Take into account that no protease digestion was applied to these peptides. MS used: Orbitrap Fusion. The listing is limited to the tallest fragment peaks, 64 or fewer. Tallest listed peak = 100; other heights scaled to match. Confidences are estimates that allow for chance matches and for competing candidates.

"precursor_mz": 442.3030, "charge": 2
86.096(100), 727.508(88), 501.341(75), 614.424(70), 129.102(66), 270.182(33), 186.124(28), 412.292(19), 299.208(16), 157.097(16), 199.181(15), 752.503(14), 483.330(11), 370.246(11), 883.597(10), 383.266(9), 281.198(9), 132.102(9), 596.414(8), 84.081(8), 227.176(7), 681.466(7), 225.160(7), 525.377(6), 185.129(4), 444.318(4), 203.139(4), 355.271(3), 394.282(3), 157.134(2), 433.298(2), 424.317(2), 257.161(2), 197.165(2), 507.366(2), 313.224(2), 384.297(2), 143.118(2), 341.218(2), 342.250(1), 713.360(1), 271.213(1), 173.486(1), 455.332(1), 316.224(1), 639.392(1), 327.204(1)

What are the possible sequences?
1) GVIIGKIAL (0.99)

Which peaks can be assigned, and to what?
m/z 86.096: imm L/I
m/z 727.508: y7
m/z 501.341: y5
m/z 614.424: y6
m/z 129.102: a2
m/z 270.182: b3
m/z 186.124: GK internal
m/z 412.292: IIGK internal
m/z 299.208: IGK internal
m/z 157.097: b2
m/z 199.181: II-28 internal
m/z 752.503: b8
m/z 370.246: GKIA internal
m/z 883.597: p
m/z 383.266: b4
m/z 132.102: y1
m/z 84.081: imm K-17
m/z 227.176: II internal
m/z 681.466: b7
m/z 185.129: y2-18
m/z 444.318: y4
m/z 203.139: y2
m/z 355.271: a4
m/z 433.298: p-18^2
m/z 313.224: KIA internal
m/z 316.224: y3